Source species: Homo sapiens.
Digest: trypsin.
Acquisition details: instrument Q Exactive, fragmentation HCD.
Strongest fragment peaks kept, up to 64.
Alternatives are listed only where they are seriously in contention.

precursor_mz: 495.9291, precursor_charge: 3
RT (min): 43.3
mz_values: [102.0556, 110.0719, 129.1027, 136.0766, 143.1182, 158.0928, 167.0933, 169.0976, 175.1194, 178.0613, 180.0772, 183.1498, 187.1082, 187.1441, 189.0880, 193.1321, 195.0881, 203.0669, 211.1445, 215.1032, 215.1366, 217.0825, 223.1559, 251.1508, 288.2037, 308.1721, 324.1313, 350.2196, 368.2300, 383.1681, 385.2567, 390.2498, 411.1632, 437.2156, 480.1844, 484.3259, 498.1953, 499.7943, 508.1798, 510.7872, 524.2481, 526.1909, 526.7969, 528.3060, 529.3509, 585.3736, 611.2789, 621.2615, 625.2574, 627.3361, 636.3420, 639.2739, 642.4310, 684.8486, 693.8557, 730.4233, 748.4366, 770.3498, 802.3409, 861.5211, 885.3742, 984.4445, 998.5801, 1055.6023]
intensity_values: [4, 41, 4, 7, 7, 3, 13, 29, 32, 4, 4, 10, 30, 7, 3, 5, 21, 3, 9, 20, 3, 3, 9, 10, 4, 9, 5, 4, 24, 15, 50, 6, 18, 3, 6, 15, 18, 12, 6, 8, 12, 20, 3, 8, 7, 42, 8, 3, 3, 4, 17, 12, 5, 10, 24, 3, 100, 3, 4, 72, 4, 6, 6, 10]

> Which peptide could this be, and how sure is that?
{"VDSEGHLYTVPIR": 0.99}

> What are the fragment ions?
y1 at 175.1194; y2 at 288.2037; y3 at 385.2567; y3++ at 193.1321; y4 at 484.3259; y5 at 585.3736; y6 at 748.4366; y7 at 861.5211; y8 at 998.5801; y8++ at 499.7943; y9 at 1055.6023; y9++ at 528.3060; y11++ at 636.3420; y12++ at 693.8557; b2 at 215.1032; b6 at 625.2574; y1-NH3 at 158.0928; y3-NH3 at 368.2300; y6-H2O at 730.4233; y11-H2O++ at 627.3361; y12-H2O++ at 684.8486; b9-H2O at 984.4445; a2 at 187.1082; int(GH-CO) at 167.0933; int(PI-CO) at 183.1498; int(SE-CO) at 189.0880; int(GH) at 195.0881; int(DS) at 203.0669; int(PI) at 211.1445; int(SE) at 217.0825; int(HL-CO) at 223.1559; int(HL) at 251.1508; int(GHL) at 308.1721; int(EGH) at 324.1313; int(SEGH) at 411.1632; int(EGHL) at 437.2156; Imm-E at 102.0556; Imm-H at 110.0719; Imm-Y at 136.0766

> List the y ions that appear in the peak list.
y1, y2, y3, y4, y5, y6, y7, y8, y9, y11 and y12.

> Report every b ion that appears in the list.
b2 and b6.

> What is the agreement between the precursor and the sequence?
The error is +2.1 ppm relative to the theoretical m/z of 495.9281.